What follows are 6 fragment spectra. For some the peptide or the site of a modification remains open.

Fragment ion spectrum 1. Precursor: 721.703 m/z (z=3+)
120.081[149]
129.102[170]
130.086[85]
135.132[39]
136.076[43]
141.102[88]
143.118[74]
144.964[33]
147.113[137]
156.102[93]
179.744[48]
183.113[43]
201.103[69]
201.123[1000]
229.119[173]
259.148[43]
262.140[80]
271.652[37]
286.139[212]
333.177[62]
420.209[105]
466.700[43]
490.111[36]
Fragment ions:
imm F 120.081
y1-H2O 129.102
y1-NH3 130.086
y1 147.113
a2 201.123
b2 229.119
y2 262.140
b3 286.139
y3 333.177
y4 420.209
Sequence: DIGLTDDQIRENLLFSADK
Estimated confidence: 90%
Alternatives: -
Intensity explained: 76%
Bond coverage: 6 of 18
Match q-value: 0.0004

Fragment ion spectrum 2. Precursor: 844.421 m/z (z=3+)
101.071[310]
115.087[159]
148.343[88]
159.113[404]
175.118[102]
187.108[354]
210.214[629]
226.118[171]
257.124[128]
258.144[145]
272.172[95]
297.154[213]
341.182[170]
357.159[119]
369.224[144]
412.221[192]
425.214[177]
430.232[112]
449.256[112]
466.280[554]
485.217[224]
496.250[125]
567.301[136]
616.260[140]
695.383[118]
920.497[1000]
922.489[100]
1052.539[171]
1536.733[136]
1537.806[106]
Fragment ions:
imm Q 101.071
a2 159.113
y1 175.118
b2 187.108
int. PQ 226.118
int. QQ 257.124
b3 258.144
y2 272.172
int. PAQ 297.154
b4-H2O 341.182
int. PMQ 357.159
y3 369.224
y7++ 412.221
int. PAQQ 425.214
b5 430.232
y4-NH3 449.256
y4 466.280
int. PMQQ 485.217
int. PAQQA 496.250
int. PMQQM 616.260
y6 695.383
y8 920.497
Sequence: SVATAPAQQAAPMQQMPQQTPPPR
Estimated confidence: 90%
Alternatives: -
Intensity explained: 77%
Bond coverage: 10 of 23
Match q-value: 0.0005

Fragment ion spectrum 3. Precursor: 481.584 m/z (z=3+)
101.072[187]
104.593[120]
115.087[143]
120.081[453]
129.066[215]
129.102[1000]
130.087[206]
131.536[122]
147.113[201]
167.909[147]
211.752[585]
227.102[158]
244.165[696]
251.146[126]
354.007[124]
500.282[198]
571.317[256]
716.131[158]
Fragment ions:
a2 101.072
imm F 120.081
b2 129.066
y1-H2O 129.102
y1-NH3 130.087
y1 147.113
int. PE 227.102
y2 244.165
b5++ 251.146
y6 500.282
y7 571.317
Sequence: AGKFPEGGGAAGGAAPK
Estimated confidence: 90%
Alternatives: -
Intensity explained: 73%
Bond coverage: 6 of 16
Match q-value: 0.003

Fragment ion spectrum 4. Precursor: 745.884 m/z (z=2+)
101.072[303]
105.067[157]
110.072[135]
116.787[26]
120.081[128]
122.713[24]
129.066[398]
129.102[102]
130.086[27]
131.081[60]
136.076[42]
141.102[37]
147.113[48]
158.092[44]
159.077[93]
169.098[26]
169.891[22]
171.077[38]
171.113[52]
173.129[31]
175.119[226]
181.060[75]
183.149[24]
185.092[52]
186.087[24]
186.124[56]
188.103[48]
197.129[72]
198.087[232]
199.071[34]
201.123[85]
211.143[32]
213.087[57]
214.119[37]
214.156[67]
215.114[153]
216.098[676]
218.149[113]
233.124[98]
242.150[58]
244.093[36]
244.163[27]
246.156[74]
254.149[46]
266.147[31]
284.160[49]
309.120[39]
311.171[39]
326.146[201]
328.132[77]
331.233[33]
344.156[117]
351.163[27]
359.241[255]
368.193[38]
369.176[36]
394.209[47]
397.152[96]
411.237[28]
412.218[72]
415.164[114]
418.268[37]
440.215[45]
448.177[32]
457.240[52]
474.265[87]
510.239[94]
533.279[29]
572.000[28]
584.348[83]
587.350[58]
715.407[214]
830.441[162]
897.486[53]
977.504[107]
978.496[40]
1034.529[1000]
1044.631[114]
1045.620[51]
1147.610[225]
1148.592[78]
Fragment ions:
a2 101.072
imm F 120.081
b2 129.066
int. AS-CO 131.081
y1-NH3 158.092
int. AS 159.077
int. IG 171.113
y1 175.119
a3 188.103
b3-H2O 198.087
int. QI-CO 214.156
b3 216.098
int. QI 242.150
int. DQ 244.093
y2 246.156
b4-H2O 326.146
b4 344.156
y3 359.241
b5-NH3 440.215
b5 457.240
y4 474.265
y5 587.350
y6 715.407
y7 830.441
y8 977.504
y9 1034.529
y10 1147.610
Sequence: GASQIGFDQIDLAR
Estimated confidence: 99%
Alternatives: -
Intensity explained: 62%
Bond coverage: 12 of 13
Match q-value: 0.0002

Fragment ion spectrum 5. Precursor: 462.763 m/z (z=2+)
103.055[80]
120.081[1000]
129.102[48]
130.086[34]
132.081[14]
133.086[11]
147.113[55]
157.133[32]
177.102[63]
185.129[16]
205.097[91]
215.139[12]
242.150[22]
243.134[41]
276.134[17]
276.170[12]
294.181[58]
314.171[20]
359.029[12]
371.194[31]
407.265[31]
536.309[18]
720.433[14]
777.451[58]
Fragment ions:
imm F 120.081
y1-H2O 129.102
y1-NH3 130.086
y1 147.113
int. AI-CO 157.133
a2 177.102
int. AI 185.129
b2 205.097
int. IE-CO 215.139
int. GAI 242.150
int. IE 243.134
b3 276.134
y2-H2O 276.170
y2 294.181
int. AIE 314.171
int. GAIE 371.194
y3 407.265
y4 536.309
y6 720.433
y7 777.451
Sequence: FGAIELFK
Estimated confidence: 99%
Alternatives: -
Intensity explained: 93%
Bond coverage: 7 of 7
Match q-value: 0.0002

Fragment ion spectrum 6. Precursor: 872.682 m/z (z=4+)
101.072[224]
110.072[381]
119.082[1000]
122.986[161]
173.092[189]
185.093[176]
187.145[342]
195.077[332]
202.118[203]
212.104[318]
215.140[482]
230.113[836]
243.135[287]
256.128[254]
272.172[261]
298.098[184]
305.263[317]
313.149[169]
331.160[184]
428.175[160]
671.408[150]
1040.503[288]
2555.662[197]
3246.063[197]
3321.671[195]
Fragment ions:
imm Q 101.072
imm H 110.072
a2 202.118
b2-H2O 212.104
b2 230.113
y2 272.172
b3-H2O 313.149
b3 331.160
y8 1040.503
Sequence: TQTATIIEIGAEDIPLHC(cam)PTANTPAWNYHPR
Estimated confidence: 60%
Alternatives: -

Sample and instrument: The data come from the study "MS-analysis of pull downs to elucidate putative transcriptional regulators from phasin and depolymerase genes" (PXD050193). Sample species: Cupriavidus necator H16. Promoter pull-down assays with crude protein extracts of a Ralstonia eutropha (Cupriavidus necator) H16-derived PHA copolymer-producing strain were used to find putative transcriptional regulators of the phasin gene phaP1 and the depolymerase genes phaZ3 and phaZ5. Extracts came from the growth phase (24 h, basal PHA) and the PHA-accumulation phase (72 h) on canola oil. Biotinylated promoter DNA on streptavidin magnetic beads pulled down proteins from French-press lysates. Eluates were separated by SDS-PAGE, then in-gel reduced, alkylated and trypsin-digested, and desalted on C18 StageTips. Analysis used a 50 cm C18 nanoLC column on a Q Exactive HF, DDA top10 HCD. Proteins were proteolysed with trypsin. Acquired on Q Exactive HF. Charge deconvolution was applied to those fragments whose charge was readable.